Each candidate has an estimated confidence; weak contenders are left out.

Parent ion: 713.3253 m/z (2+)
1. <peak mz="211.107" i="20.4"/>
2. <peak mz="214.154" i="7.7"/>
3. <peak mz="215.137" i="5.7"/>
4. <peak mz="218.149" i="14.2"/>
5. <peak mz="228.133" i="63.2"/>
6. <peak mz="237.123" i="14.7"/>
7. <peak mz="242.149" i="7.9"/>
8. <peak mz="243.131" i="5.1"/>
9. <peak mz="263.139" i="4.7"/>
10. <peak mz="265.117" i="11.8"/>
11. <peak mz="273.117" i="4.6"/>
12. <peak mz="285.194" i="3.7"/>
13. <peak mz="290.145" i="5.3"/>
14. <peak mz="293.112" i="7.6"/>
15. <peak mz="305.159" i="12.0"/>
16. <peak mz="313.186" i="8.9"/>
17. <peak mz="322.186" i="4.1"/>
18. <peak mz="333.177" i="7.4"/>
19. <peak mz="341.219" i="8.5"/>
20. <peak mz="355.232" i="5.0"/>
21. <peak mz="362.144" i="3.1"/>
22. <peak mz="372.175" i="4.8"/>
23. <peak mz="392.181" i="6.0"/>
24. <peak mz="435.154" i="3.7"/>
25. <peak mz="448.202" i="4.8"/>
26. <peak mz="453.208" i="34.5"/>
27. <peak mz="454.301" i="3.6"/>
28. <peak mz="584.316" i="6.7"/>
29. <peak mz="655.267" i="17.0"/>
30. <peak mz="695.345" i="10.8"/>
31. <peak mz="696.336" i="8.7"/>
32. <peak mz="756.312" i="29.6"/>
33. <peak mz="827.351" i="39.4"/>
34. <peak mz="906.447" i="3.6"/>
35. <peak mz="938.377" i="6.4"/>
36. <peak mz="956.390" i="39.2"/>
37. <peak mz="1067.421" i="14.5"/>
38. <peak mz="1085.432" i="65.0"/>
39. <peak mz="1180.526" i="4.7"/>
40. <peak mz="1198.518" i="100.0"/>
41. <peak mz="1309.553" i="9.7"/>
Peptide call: VQIEEATSDYDR
ID confidence: 99%
Could also be: none close
Mods: none | Matched intensity: 77% | Bond coverage: 8 of 11 | Precursor neutral mass: 1424.636 Da | Order not fixed by the main ion series: V1-Q2, S8-D9, D11-R12
Labelled peaks: y2 = 290.145; y3 = 453.208; y5 = 655.267; y6 = 756.312; y7 = 827.351; y8 = 956.390; y9 = 1085.432; y10 = 1198.518; b2 = 228.133; b3 = 341.219; y2-NH3 = 273.117; y8-H2O = 938.377; y9-H2O = 1067.421; y11-NH3 = 1309.553; b2-NH3 = 211.107; int(QI-CO) = 214.154; int(IE-CO) = 215.137; int(QI) = 242.149; int(IE) = 243.131; int(IEE) = 372.175

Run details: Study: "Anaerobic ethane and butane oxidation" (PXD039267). Sample conditions: organism: enrichment culture dominated by Candidatus Alkanivorans nitratireducens; material: enrichment culture cells; treatment: butane and nitrate; time: Phase 2 (nitrite reduction after nitrate depletion); setting: anaerobic bioreactor. Protein digestion was performed with trypsin. Fragment spectra were generated by HCD and measured on Q Exactive.